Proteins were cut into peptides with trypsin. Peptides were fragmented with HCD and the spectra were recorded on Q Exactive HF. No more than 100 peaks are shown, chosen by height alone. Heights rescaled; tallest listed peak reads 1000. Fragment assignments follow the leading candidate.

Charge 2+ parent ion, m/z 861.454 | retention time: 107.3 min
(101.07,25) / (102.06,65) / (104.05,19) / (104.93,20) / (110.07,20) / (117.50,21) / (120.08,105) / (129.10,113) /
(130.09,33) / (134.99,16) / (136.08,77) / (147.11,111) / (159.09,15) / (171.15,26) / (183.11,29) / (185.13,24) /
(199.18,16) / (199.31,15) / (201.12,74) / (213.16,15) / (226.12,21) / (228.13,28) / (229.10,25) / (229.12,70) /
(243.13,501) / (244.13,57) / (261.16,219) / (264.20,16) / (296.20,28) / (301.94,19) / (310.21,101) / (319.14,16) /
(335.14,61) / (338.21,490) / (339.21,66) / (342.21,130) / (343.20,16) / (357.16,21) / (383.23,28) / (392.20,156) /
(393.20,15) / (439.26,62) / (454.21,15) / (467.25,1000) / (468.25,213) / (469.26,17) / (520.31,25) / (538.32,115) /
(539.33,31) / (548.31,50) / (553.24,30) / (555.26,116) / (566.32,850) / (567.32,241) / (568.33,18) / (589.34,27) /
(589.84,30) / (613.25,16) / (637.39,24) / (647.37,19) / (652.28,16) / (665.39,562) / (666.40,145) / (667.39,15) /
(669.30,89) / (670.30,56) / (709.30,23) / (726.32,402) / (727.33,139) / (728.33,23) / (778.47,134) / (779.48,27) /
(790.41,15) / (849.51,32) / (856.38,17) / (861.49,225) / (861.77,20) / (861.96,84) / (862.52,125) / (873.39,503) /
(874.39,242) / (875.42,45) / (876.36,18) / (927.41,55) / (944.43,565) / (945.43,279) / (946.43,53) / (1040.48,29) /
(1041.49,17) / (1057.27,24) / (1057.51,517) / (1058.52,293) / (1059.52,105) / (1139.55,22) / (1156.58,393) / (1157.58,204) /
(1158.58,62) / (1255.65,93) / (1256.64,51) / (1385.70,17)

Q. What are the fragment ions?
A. [(101.07, "immonium Q"), (102.06, "immonium E"), (104.05, "immonium M"), (120.08, "immonium F"), (129.10, "y1-H2O"), (130.09, "y1-NH3"), (136.08, "immonium Y"), (147.11, "y1"), (185.13, "int(LA)"), (201.12, "int(EV-CO)"), (213.16, "int(VL)"), (229.12, "int(EV)"), (243.13, "int(LE)"), (244.13, "int(LE) M+1"), (261.16, "y2"), (310.21, "a3"), (319.14, "int(FGN)"), (335.14, "int(GNY)"), (338.21, "b3"), (339.21, "b3 M+1"), (392.20, "y3"), (393.20, "y3 M+1"), (439.26, "a4"), (467.25, "b4"), (468.25, "b4 M+1"), (469.26, "b4 M+2"), (538.32, "a5"), (539.33, "a5 M+1"), (548.31, "b5-H2O"), (555.26, "y4"), (566.32, "b5"), (567.32, "b5 M+1"), (568.33, "b5 M+2"), (637.39, "a6"), (647.37, "b6-H2O"), (652.28, "y5-NH3"), (665.39, "b6"), (669.30, "y5"), (670.30, "y5 M+1"), (709.30, "y6-NH3"), (726.32, "y6"), (727.33, "y6 M+1"), (728.33, "y6 M+2"), (778.47, "b7"), (849.51, "b8"), (873.39, "y7"), (874.39, "y7 M+1"), (944.43, "y8"), (945.43, "y8 M+1"), (946.43, "y8 M+2"), (1040.48, "y9-NH3"), (1041.49, "y9-NH3 M+1"), (1057.51, "y9"), (1058.52, "y9 M+1"), (1059.52, "y9 M+2"), (1139.55, "y10-NH3"), (1156.58, "y10"), (1157.58, "y10 M+1"), (1158.58, "y10 M+2"), (1255.65, "y11"), (1256.64, "y11 M+1")]

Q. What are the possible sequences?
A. (pyro)-QLLEVVLAFGNYMNK, 99%

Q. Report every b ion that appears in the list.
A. b3, b4, b5, b6, b7 and b8.